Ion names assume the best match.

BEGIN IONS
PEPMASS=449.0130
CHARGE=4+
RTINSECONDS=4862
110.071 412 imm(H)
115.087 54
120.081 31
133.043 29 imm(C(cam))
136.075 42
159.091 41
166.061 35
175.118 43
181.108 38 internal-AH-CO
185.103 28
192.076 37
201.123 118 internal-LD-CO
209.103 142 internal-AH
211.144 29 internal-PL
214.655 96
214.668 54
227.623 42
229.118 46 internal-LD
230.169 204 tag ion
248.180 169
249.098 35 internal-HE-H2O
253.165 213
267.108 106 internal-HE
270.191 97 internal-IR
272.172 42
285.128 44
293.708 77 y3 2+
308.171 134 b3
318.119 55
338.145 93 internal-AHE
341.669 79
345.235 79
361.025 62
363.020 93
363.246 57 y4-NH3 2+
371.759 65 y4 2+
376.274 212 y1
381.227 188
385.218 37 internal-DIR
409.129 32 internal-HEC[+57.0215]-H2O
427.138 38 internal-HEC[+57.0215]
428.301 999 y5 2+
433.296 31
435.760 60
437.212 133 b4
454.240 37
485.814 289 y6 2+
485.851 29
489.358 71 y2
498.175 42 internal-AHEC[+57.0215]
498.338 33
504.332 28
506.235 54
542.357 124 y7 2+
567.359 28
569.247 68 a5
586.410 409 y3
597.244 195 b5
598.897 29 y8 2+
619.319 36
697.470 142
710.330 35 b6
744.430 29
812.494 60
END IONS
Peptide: VAHEC[+57.0215]ILDIRPLK[+229.1629]
Match probability: 99%
Chemical formula: C77[13C]4H138N21[15N]O21S
Matched intensity: 68%
Bonds covered: 10 of 12
Neutral mass: 1792.023 Da
Residues the ladder does not order: V1-H3

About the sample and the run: Digestion: trypsin.